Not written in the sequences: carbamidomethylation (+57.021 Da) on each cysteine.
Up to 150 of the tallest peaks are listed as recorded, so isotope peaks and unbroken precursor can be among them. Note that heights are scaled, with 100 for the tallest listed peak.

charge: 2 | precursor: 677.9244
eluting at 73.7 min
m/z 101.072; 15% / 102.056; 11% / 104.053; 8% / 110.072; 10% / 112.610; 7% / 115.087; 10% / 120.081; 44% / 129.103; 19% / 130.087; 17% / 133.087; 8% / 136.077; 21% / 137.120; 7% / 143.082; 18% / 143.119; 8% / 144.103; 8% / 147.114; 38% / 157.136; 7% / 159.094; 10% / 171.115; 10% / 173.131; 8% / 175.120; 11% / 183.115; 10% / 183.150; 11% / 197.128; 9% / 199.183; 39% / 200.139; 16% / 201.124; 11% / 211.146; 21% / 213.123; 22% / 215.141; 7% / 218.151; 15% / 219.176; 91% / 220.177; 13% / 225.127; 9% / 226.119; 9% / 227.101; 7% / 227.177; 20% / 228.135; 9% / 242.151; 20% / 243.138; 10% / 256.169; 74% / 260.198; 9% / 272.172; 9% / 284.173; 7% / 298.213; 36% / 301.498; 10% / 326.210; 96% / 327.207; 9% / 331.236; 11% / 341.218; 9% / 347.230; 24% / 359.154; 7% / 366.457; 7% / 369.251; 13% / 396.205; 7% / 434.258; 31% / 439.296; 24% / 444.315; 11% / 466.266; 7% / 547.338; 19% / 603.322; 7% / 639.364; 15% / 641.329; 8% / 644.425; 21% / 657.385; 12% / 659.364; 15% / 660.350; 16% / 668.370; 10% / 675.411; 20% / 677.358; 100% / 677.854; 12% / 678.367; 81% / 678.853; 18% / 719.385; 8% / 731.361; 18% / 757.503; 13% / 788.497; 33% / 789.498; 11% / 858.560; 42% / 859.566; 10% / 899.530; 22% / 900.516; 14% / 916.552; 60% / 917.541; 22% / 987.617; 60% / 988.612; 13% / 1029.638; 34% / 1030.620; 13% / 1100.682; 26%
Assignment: (+27.99)-LALIQLQISSIK
Probability correct: 90%
Not ruled out: -
Elemental formula: C62H111N15O18; Mass error: +8.2 ppm; Explained intensity: 30%; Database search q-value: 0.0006; Source protein: Omega-amidase NIT2 (NIT2, Q9NQR4); Order not shown by the fragments: L1-A2
Explained peaks: Q immonium (101.072), y_1-H2O (129.103), y_1-NH3 (130.087), y_1 (147.114), b_2 (213.123), y_2 (260.198), a_3 (298.213), b_3 (326.210), y_3 (347.230), y_4 (434.258), b_4 (439.296), y_5 (547.338), y_6-H2O (657.385), y_6 (675.411), y_7 (788.497), y_7 isotope (789.498), y_8-NH3 (899.530), y_8 (916.552), y_9 (1029.638)

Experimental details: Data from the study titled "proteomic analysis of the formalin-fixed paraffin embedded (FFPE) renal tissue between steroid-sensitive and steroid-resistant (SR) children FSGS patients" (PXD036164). The sample originates from Homo sapiens. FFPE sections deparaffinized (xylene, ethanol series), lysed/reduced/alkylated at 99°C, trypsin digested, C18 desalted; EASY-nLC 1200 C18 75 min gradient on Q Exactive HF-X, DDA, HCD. Sample conditions: material: kidney biopsy, formalin-fixed paraffin-embedded; clinical group: focal segmental glomerulosclerosis (children). Digested with trypsin. Fragment ions were generated by HCD.